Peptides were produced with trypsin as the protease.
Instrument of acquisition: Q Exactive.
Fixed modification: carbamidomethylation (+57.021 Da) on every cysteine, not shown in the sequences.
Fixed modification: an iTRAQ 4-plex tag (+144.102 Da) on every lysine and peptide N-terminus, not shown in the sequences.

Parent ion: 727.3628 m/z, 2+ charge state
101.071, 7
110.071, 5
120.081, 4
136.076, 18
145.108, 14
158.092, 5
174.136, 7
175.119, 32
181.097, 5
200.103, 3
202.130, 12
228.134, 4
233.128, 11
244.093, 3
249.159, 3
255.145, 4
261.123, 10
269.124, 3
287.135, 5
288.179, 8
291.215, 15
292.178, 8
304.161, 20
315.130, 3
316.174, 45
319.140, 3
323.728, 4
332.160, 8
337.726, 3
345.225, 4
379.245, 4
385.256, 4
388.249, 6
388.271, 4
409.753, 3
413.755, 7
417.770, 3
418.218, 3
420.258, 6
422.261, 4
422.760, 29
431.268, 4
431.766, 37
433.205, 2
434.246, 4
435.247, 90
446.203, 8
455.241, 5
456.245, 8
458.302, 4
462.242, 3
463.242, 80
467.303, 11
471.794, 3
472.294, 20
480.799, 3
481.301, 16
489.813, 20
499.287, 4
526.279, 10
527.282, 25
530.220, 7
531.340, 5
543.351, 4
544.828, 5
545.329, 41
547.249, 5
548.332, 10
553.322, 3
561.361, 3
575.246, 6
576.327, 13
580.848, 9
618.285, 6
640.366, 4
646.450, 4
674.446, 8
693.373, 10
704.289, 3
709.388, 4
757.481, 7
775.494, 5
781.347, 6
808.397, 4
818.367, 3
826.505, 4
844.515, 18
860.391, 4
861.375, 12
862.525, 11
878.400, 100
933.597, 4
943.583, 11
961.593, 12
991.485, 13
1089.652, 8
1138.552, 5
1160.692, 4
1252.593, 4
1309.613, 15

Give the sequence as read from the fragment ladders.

With m/z 727.3628 and charge 2+, the precursor has a neutral mass of 1452.711 Da.

y ladder as read from the C-terminus, with water plus a proton (19.018) as the base:
y1 175.119: +156.101 = R
y2 304.161: +129.042 = E
y3 433.205: +129.044 = E
y4 547.249: +114.044 = N
y5 618.285: +71.036 = A
y6 781.347: +163.062 = Y
y7 878.400: +97.053 = P
y8 991.485: +113.085 = L/I
y9 1138.552: +147.067 = F
y10 1252.593: +114.041 = N
From the last y ion to the intact peptide (MH+): 201.13 = G with the terminal +144.10

b ladder, read from the N-terminal end, beginning with a proton (1.007):
b1 202.130: +201.123 = G with the terminal +144.10
b2 316.174: +114.044 = N
b3 463.242: +147.068 = F
b4 576.327: +113.085 = L/I

The peptide that matches is GNFIPYANEER, with a calculated mass of 1452.712 Da. Telling L from I takes more than these masses.

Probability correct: 99%
Fragment ions:
- F immonium, 120.081
- Y immonium, 136.076
- cleaved tag, 145.108
- y1-NH3+, 158.092
- a1+, 174.136
- y1+, 175.119
- b1+, 202.130
- int(PY-CO), 233.128
- int(NE), 244.093
- int(PY), 261.123
- y2-NH3+, 287.135
- a2+, 288.179
- y2+, 304.161
- int(ANE), 315.130
- b2+, 316.174
- int(PYA), 332.160
- y3+, 433.205
- a3+, 435.247
- int(PYAN), 446.203
- b3+, 463.242
- y4-NH3+, 530.220
- y4+, 547.249
- a4+, 548.332
- int(PYANE), 575.246
- b4+, 576.327
- y5+, 618.285
- int(PYANEE), 704.289
- y6+, 781.347
- y7-H2O+, 860.391
- y7-NH3+, 861.375
- y7+, 878.400
- y8+, 991.485
- y9+, 1138.552
- y10+, 1252.593